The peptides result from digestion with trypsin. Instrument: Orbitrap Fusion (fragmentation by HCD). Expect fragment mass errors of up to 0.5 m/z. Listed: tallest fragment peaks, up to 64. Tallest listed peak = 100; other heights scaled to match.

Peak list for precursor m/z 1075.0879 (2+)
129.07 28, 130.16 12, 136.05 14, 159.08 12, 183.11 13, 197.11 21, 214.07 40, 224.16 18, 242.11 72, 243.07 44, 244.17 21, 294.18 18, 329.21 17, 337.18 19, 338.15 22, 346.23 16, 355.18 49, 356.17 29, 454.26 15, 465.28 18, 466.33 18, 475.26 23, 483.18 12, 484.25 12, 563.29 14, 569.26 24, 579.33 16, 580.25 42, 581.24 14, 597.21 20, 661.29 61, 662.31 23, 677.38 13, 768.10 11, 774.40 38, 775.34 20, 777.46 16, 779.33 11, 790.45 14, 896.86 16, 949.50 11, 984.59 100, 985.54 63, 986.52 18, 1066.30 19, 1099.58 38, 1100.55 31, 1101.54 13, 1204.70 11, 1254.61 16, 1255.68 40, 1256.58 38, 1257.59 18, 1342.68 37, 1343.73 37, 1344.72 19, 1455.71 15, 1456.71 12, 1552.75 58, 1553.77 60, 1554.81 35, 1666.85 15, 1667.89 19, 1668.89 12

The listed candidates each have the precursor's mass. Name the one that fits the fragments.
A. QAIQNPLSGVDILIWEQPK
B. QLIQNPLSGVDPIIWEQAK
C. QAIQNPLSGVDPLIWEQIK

Answer: B (QLIQNPLSGVDPIIWEQAK).

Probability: 99%
Ions assigned:
346.23	y3 +QAK
475.26	y4 +E
661.29	y5 +W
774.40	y6 +I
984.59	y8 +PI
1099.58	y9 +D
1255.68	y11 +GV
1342.68	y12 +S
1455.71	y13 +L
1552.75	y14 +P
1666.85	y15 +N
242.11	b2 +QL
355.18	b3 +I
483.18	b4 +Q
597.21	b5 +N
129.07	y1-H2O
329.21	y3-NH3
768.10	y14-H2O++
224.16	b2-H2O
337.18	b3-H2O
338.15	b3-NH3
465.28	b4-H2O
579.33	b5-H2O
580.25	b5-NH3
677.38	b6-NH3
790.45	b7-NH3
214.07	a2
569.26	a5
1066.30	prec-H2O++
159.08	W immonium
581.24	b5-NH3 isotope
662.31	y5 isotope
775.34	y6 isotope
985.54	y8 isotope
1100.55	y9 isotope
1256.58	y11 isotope
1343.73	y12 isotope
1456.71	y13 isotope
1553.77	y14 isotope